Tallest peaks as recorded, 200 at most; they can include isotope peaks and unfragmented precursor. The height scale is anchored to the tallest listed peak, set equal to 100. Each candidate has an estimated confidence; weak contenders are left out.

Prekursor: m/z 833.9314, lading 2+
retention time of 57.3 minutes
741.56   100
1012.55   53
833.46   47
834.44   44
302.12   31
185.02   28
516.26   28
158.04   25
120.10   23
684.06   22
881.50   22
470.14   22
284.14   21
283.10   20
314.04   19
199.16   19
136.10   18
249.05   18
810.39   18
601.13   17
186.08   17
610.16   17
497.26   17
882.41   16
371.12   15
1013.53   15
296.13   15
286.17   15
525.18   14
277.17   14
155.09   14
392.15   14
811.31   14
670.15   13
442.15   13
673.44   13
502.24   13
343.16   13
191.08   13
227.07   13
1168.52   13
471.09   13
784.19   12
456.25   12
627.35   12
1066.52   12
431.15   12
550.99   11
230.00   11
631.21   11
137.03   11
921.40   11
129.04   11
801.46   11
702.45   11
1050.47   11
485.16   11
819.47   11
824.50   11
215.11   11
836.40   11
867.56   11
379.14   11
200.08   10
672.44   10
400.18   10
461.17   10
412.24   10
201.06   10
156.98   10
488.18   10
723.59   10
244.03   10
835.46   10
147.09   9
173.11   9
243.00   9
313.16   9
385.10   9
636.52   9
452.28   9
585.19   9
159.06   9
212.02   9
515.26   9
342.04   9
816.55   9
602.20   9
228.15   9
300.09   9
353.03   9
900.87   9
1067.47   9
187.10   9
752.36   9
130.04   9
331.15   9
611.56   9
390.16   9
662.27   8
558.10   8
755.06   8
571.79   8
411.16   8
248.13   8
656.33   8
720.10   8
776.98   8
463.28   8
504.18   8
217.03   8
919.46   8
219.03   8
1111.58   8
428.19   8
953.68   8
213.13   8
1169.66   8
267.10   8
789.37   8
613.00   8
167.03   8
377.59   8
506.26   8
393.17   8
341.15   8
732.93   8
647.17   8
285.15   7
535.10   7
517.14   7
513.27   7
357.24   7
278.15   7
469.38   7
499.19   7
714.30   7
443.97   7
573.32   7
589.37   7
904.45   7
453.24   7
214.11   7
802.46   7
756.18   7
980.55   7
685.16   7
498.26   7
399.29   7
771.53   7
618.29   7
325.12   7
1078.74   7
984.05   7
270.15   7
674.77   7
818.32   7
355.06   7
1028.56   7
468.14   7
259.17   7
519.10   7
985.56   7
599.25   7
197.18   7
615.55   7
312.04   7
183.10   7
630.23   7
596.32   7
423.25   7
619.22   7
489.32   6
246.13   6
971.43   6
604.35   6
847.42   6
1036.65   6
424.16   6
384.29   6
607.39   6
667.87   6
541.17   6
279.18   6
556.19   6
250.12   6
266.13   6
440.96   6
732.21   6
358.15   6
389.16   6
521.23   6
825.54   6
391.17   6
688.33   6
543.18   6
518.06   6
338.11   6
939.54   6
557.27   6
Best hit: NAPSEGVMASLLNVEK[Label:13C(6)15N(2)] (prob. 0.99)
Formula: C64[13C]6H119N17[15N]2O25S
Monoisotopic mass: 1665.8487 Da
Mass error: -0.3 ppm
Intensity explained: 17%
Bonds covered: 10 of 15
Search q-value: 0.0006
Source protein: Chromatin-remodeling ATPase INO80 (INO80, P53115)
Species: Saccharomyces cerevisiae
Precursor neutral mass: 1665.848 Da
Identified fragments:
741.56 y14^2
1012.55 y9
158.04 a2
881.50 y8
284.14 y2
283.10 b3
810.39 y7
186.08 b2
497.26 y4
1013.53 y9 M+1
155.09 y1
353.03 b4-17
1111.58 y10
267.10 y2-17
499.19 b5
498.26 y4 M+1
556.19 b6

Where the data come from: The sample was taken from Saccharomyces cerevisiae. The digest was prepared with trypsin. The instrument was Orbitrap Fusion, and the fragmentation method was HCD. Low-resolution MS/MS; allow 0.5 m/z on fragment masses.